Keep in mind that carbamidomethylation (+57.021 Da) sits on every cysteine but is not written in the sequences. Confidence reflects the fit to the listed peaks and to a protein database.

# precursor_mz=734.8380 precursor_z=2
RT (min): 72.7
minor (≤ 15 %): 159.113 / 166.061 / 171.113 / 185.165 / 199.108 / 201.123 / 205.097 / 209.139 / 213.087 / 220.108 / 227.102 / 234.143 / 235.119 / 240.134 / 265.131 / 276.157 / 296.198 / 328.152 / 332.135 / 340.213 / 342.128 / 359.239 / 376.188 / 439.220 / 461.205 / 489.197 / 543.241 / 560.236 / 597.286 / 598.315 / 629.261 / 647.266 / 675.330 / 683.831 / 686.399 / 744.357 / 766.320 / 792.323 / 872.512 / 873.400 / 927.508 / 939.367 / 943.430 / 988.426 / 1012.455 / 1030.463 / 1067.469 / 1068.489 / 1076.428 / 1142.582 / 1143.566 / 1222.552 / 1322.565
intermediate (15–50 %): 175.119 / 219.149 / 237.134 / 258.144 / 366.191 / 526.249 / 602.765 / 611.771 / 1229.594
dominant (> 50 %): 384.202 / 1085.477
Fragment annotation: y9 at 1085.477 | b3 at 384.202 | b3-H2O at 366.191 | y10^2 at 611.771 | y10-H2O^2 at 602.765 | internal VH at 237.134 | y4 at 526.249 | a2 at 219.149 | y2-H2O at 258.144 | y8 at 988.426 | internal HP at 235.119 | internal PDE at 342.128 | y9^2 at 543.241 | y2 at 276.157 | y3 at 439.220 | y5 at 597.286 | internal PD at 213.087 | internal PDEF at 489.197 | y6 at 744.357 | b9 at 1030.463 | internal PDEFA at 560.236 | b9-H2O at 1012.455 | b8 at 943.430 | y7 at 873.400 | internal VH-CO at 209.139 | y9-H2O at 1067.469 | internal PDEFAS at 647.266 | b11 at 1322.565
Candidates:
1. FVHPDEFASYEK, 0.99
Formula: C69H93N15O21 | Theoretical neutral mass: 1467.6670 Da | Bond coverage: 10 of 11 | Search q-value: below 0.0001 | Protein match: Lipoyl synthase (lipA, Q5LRM3) | Species: Ruegeria pomeroyi | Observed mass: 1467.661 Da | Order not shown by the fragments: F1-V2

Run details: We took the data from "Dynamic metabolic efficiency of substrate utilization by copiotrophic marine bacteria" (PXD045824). Species in the dataset: Alteromonas macleodii and Ruegeria pomeroyi DSS-3. Conditions of this sample: strain: DSS-3; material: cells; medium: acetate. enzyme=trypsin. Instrument for these spectra: Orbitrap Fusion.